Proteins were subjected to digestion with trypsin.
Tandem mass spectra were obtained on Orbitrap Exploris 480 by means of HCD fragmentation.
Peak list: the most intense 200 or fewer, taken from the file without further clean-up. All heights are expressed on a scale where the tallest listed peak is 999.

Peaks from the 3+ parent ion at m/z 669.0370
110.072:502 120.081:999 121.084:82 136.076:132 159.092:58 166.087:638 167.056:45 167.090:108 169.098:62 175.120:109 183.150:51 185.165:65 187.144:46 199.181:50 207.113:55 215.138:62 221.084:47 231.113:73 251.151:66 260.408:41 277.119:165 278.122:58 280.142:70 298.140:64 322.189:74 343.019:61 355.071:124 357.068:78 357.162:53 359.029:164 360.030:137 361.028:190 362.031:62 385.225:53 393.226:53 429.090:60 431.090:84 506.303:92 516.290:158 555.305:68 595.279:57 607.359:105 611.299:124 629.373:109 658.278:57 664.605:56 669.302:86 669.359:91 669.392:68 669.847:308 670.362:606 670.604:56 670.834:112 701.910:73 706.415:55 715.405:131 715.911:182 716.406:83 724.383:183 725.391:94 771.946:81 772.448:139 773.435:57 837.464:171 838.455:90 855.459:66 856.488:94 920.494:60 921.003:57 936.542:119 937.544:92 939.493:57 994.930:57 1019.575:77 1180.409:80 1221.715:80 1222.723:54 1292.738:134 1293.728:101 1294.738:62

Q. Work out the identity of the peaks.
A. [(166.087, "y1"), (611.299, "b5"), (724.383, "b6"), (837.464, "b7"), (936.542, "b8"), (1221.715, "b11"), (1292.738, "b12"), (715.405, "b13²⁺"), (771.946, "b14²⁺"), (277.119, "y2-H2O"), (1019.575, "b9-H2O"), (199.181, "a2"), (169.098, "int(PA)"), (187.144, "int(TL-CO)"), (215.138, "int(TL)"), (251.151, "int(HL)"), (280.142, "int(AAH)"), (298.140, "int(PAE)"), (322.189, "int(AHL)"), (393.226, "int(LAAH)"), (110.072, "Imm-H"), (120.081, "Imm-F"), (121.084, "Imm-F+i"), (167.090, "y1+i"), (278.122, "y2-H2O+i"), (715.911, "b13²⁺+i"), (716.406, "b13²⁺+2i"), (725.391, "b6+i"), (772.448, "b14²⁺+i"), (937.544, "b8+i"), (1222.723, "b11+i")]

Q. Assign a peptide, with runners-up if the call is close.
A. LLSHC[+57.0215]LLVTLAAHLPAEF (prob. 99%)

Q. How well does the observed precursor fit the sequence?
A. Taking 669.0362 as the calculated m/z, the error equals +1.3 ppm.

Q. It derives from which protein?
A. Hemoglobin subunit alpha (HBA1, P69905), residues 101 to 118.